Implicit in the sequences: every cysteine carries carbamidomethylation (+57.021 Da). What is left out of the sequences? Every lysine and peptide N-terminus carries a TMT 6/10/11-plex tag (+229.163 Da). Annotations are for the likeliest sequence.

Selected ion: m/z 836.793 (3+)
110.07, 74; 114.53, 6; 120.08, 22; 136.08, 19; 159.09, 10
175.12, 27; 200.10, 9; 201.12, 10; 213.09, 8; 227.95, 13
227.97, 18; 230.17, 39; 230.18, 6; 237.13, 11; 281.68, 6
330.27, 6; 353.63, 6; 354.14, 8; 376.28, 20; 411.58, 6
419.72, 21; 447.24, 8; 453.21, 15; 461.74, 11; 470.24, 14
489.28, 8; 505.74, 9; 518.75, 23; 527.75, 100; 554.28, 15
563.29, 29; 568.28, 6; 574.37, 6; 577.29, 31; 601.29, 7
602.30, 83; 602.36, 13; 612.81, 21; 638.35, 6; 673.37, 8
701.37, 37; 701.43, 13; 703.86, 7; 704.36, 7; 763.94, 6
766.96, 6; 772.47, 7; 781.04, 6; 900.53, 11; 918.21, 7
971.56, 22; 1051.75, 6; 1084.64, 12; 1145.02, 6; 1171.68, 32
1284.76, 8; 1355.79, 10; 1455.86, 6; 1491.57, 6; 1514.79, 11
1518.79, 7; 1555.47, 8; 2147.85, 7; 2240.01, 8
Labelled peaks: 175.12 y1 +R | 489.28 y5 | 602.36 y6 +L | 701.43 y7 +V | 772.47 y8 +A | 900.53 y9 +Q | 971.56 y10 +A | 1084.64 y11 +L | 1171.68 y12 +S | 1284.76 y13 +I | 1355.79 y14 +A | 602.30 b4 | 701.37 b5 +V | 419.72 b6^2+ +H | 470.24 b7^2+ +T | 527.75 b8^2+ +D | 577.29 b9^2+ +V | 612.81 b10^2+ +A | 518.75 b8-H2O^2+ | 568.28 b9-H2O^2+ | 703.86 b12-H2O^2+ | 673.37 a5 | 200.10 int(AQ) | 201.12 int(IS) | 237.13 int(VH) | 354.14 int(HTD) | 453.21 int(DVHT) | 110.07 imm H | 230.17 whole tag | 704.36 b12-H2O^2+ M+1
ID: EGADVHTDVAISLAQAVLGGTVR (near certain, 99%)
Modified residues: only the fixed ones
Formula: C105[13C]4H183N30[15N]O36
Intensity explained: 68%
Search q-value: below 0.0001
Precursor neutral mass: 2507.357 Da
Residues the ladder does not order: E1-D4, G19-V22

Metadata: The sample is from Drosophila melanogaster. Conditions of this sample: material: embryos; time: 18-24 h after egg laying; extract: anti-HA immunoprecipitation; mixed conditions: BRWD3-HA IP and Oregon-R control IP, 3 replicates each. Proteins were subjected to digestion with trypsin. MS instrument: Orbitrap Fusion | fragmentation: HCD.